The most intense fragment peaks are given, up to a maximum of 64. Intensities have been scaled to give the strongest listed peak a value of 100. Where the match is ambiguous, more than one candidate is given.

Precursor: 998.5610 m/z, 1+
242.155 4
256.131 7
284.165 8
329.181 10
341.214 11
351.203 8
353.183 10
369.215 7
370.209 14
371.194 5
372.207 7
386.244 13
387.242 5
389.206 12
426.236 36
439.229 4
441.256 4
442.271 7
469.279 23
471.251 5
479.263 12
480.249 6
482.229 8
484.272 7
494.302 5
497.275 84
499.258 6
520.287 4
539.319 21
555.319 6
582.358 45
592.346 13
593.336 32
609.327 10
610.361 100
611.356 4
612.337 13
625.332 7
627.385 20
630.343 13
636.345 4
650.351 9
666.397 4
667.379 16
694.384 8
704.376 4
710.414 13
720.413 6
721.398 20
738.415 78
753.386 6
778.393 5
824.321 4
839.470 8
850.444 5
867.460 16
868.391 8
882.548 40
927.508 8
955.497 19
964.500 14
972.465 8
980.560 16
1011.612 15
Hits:
  APSIQIQEL (prob. 0.99)
Modified residues: none; Calculated monoisotopic mass: 997.5444 Da; Precursor error: +9.3 ppm; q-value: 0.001; Neutral mass: 997.554 Da; Order not shown by the fragments: P2-S3
Fragment assignments:
242.155 4 internal-IQ
256.131 7 b3
284.165 8 none
329.181 10 internal-SIQ
341.214 11 a4
351.203 8 b4-H2O
353.183 10 none
369.215 7 b4
370.209 14 internal-QIQ
371.194 5 y3-H2O
372.207 7 none
386.244 13 none
387.242 5 none
389.206 12 y3
426.236 36 internal-PSIQ
439.229 4 none
441.256 4 none
442.271 7 internal-SIQI
469.279 23 a5
471.251 5 none
479.263 12 b5-H2O
480.249 6 b5-NH3
482.229 8 none
484.272 7 y4-H2O
494.302 5 none
497.275 84 b5
499.258 6 internal-QIQE
520.287 4 none
539.319 21 internal-PSIQI
555.319 6 none
582.358 45 a6
592.346 13 b6-H2O
593.336 32 b6-NH3
609.327 10 none
610.361 100 b6
611.356 4 b6+i
612.337 13 y5-H2O
625.332 7 none
627.385 20 none
630.343 13 y5
636.345 4 none
650.351 9 none
666.397 4 none
667.379 16 internal-PSIQIQ
694.384 8 none
704.376 4 none
710.414 13 a7
720.413 6 b7-H2O
721.398 20 b7-NH3
738.415 78 b7
753.386 6 none
778.393 5 none
824.321 4 none
839.470 8 a8
850.444 5 b8-NH3
867.460 16 b8
868.391 8 none
882.548 40 none
927.508 8 y8
955.497 19 none
964.500 14 none
972.465 8 none
980.560 16 parent-H2O
1011.612 15 none

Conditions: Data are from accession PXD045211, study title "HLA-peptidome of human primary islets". The material is from Homo sapiens. Experimental condition: material: pancreatic islets; clinical group: non-diabetic donor; treatment: none (untreated); extract: HLA class I-bound peptides (W6/32 immunoprecipitation). Undigested sample; no protease applied. MS instrument: timsTOF SCP.